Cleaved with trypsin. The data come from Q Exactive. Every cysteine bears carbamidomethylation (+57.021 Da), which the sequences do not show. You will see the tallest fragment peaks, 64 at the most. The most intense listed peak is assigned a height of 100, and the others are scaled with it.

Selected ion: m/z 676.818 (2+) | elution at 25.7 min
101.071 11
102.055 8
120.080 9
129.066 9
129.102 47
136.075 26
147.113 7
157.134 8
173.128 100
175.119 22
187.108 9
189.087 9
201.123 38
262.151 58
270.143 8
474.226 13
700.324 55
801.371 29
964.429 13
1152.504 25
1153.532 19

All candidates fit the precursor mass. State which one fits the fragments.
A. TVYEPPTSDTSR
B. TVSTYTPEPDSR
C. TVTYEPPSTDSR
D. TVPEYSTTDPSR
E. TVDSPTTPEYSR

Option B: TVSTYTPEPDSR.

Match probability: 99%
Peak annotations:
m/z 175.119: y1
m/z 262.151: y2
m/z 474.226: y4
m/z 700.324: y6
m/z 801.371: y7
m/z 964.429: y8
m/z 1152.504: y10
m/z 201.123: b2
m/z 270.143: b3-H2O
m/z 173.128: a2
m/z 187.108: internal VS
m/z 189.087: internal ST
m/z 102.055: E immonium
m/z 136.075: Y immonium